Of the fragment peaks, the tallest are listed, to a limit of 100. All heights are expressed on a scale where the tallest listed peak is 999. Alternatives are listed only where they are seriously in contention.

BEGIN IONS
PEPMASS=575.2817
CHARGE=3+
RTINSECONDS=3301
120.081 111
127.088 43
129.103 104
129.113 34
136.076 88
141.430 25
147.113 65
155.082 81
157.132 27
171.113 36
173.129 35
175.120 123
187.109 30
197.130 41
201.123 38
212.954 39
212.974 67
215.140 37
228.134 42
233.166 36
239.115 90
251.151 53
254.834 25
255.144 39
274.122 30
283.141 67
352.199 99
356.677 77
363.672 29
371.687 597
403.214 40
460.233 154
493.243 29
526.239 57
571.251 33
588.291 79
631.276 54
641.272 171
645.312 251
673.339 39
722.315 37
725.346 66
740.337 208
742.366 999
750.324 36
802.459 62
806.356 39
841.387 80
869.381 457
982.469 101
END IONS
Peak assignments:
mz,ion
175.120,y1
403.214,y3
460.233,y4
588.291,y5
645.312,y6
742.366,y7
371.687,y7^2
239.115,b2
352.199,b3
526.239,b4
641.272,b5
740.337,b6
869.381,b7
982.469,b8
725.346,y7-17
841.387,a7
127.088,internal PG-28
155.082,internal PG
251.151,internal HL
283.141,internal PGQ
129.113,imm(R)
Top hit: THLC[Propionamide]DVEIPGQGPMR [very high]
Molecular formula: C72H118N22O23S2
Monoisotopic mass: 1722.8182 Da
From protein: Deaminated glutathione amidase (NIT1, Q32LH4)
Organism: Bos taurus
Neutral mass: 1722.823 Da

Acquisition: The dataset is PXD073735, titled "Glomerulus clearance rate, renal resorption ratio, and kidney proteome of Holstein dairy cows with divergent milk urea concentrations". The sample is from Bos taurus. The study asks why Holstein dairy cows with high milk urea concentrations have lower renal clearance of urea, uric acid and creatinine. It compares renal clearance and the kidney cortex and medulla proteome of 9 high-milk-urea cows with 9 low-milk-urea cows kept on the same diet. Sample details: strain: German Holstein; material: kidney cortex and medulla; medium: total mixed ration, 15% crude protein. The proteins were cleaved with trypsin. Instrument: Q Exactive HF.